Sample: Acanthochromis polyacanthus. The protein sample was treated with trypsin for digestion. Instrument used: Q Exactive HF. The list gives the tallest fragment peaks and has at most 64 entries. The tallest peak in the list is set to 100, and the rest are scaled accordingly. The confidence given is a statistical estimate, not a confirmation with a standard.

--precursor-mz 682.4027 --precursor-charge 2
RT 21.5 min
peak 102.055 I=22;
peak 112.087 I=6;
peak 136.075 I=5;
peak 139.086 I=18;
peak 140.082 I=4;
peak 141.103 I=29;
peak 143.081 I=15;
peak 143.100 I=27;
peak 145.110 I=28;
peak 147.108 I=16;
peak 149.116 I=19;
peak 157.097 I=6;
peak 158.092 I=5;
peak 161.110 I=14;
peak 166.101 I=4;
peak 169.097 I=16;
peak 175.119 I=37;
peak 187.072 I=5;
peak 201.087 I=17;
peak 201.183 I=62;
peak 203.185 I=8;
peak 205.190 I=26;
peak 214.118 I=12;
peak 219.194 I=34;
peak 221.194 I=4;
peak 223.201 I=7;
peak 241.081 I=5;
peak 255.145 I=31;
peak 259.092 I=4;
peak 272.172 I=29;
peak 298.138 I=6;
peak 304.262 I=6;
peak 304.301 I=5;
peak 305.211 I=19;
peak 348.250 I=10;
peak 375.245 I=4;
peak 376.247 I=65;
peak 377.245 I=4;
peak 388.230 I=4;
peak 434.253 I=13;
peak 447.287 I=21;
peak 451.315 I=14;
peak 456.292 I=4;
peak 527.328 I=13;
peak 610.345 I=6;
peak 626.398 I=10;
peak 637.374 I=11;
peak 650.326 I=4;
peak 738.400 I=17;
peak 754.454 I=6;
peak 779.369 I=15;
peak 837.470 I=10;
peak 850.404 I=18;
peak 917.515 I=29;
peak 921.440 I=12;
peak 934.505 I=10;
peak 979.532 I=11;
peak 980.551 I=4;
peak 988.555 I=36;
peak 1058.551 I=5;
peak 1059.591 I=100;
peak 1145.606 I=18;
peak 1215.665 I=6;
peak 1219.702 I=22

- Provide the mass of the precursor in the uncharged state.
  Take the m/z, subtract 1.00728, multiply what remains by 2, and you get 1362.791 Da.

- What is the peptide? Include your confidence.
  (+304.21)-AAYQVAALPR (0.99)

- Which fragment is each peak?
  175.119 -> y1, 272.172 -> y2, 456.292 -> y4, 527.328 -> y5, 626.398 -> y6, 754.454 -> y7, 917.515 -> y8, 988.555 -> y9, 376.247 -> b1, 447.287 -> b2, 610.345 -> b3, 738.400 -> b4, 837.470 -> b5, 979.532 -> b7, 158.092 -> y1-NH3, 255.145 -> y2-NH3, 348.250 -> a1, 112.087 -> imm R-NH3, 136.075 -> imm Y, 305.211 -> cleaved tag
Another precursor seems to contribute: (+304.21)-ESEEAAEEGAAAAAAEPAEGEK(+304.21)/4 at m/z 682.09, with 451.315 -> y1, 650.326 -> b3, 779.369 -> b4, 850.404 -> b5, 921.440 -> b6, 934.505 -> y6